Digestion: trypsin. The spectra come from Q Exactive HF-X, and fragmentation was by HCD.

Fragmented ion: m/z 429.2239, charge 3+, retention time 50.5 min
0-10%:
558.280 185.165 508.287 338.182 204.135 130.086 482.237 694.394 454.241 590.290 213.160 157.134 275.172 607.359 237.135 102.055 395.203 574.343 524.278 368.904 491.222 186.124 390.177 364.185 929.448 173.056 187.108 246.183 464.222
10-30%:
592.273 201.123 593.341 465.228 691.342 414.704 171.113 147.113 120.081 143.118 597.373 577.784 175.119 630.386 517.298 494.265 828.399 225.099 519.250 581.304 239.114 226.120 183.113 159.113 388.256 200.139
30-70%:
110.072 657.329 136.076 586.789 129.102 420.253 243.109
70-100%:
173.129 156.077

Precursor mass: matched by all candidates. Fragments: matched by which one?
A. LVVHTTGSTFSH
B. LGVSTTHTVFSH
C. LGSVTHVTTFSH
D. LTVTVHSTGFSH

Answer C: LGSVTHVTTFSH.

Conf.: firm, 99%
Matched peaks: 156.08 y1 | 243.11 y2 | 390.18 y3 | 491.22 y4 | 592.27 y5 | 691.34 y6 | 828.40 y7 | 414.70 y7 2+ | 929.45 y8 | 465.23 y8 2+ | 558.28 y10 2+ | 586.79 y11 2+ | 171.11 b2 | 694.39 b7 | 225.10 y2-H2O | 577.78 y11-H2O 2+ | 143.12 a2 | 338.18 internal VTH | 110.07 immonium H | 120.08 immonium F